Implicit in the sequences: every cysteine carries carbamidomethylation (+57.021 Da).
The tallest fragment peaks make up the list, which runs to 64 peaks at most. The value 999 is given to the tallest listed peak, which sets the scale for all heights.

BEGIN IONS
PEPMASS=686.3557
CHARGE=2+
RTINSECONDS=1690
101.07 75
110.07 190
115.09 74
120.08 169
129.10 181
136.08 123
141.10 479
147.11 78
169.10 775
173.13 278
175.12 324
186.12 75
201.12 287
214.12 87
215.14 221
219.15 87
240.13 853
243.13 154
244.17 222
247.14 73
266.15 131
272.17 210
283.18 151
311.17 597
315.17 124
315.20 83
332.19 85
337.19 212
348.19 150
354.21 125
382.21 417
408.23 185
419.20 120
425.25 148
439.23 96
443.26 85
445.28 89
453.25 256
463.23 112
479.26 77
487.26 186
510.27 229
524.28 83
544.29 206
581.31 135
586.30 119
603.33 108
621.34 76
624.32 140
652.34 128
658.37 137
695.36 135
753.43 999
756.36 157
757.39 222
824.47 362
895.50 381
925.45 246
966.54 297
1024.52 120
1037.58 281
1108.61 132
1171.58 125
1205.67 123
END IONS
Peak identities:
mz,ion
175.12,y1 +R
487.26,y5
624.32,y6 +H
695.36,y7 +A
925.45,y9 +TE
463.23,y9²⁺
1024.52,y10 +V
1171.58,y11 +F
586.30,y11²⁺
201.12,b2 +TV
348.19,b3 +F
173.13,a2
110.07,imm H
120.08,imm F
ID: TVFVTEAHGPASR, 0.99
Modified residues: none
Precursor mass error: +1.9 ppm
Backbone bonds with an ion: 7 of 12
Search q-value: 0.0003
From protein: Transcription-repair-coupling factor (mfd, A0ABY6I6C4)
Location: 410-422

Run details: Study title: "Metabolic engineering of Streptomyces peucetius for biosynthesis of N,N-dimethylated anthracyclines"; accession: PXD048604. organism=Streptomyces peucetius subsp. caesius. The enzyme used for digestion was trypsin. The peptide ions were fragmented by HCD; the mass spectrometer was Q Exactive HF.